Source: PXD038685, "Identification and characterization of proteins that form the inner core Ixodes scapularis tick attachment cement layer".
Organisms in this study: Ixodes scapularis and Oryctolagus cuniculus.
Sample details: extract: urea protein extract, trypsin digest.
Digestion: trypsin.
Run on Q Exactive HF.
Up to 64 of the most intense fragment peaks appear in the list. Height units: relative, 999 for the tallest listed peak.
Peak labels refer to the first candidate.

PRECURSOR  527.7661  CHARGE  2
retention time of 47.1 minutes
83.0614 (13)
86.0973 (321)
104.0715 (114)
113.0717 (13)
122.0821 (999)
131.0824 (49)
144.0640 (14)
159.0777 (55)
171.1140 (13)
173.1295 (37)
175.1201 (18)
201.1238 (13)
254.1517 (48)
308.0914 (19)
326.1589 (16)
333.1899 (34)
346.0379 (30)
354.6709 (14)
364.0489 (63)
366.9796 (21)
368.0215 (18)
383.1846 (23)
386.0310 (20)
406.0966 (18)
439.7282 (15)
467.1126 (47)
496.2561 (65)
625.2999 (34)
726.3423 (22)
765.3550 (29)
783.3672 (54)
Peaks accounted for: 86.0973 -> imm(L/I), 496.2561 -> y4, 159.0777 -> b2, 783.3672 -> y7, 131.0824 -> a2, 254.1517 -> b3-H2O, 625.2999 -> y5, 333.1899 -> y3, 765.3550 -> y7-H2O, 383.1846 -> y7-H2O++, 726.3423 -> y6, 175.1201 -> y1, 439.7282 -> y8-H2O++, 354.6709 -> y6-H2O++
Best match: ASLGTEYSAR, almost certain, 99%
Molecular formula: C44H71N13O17
Error: +8.1 ppm
Matched intensity: 35%
Neutral mass: 1053.518 Da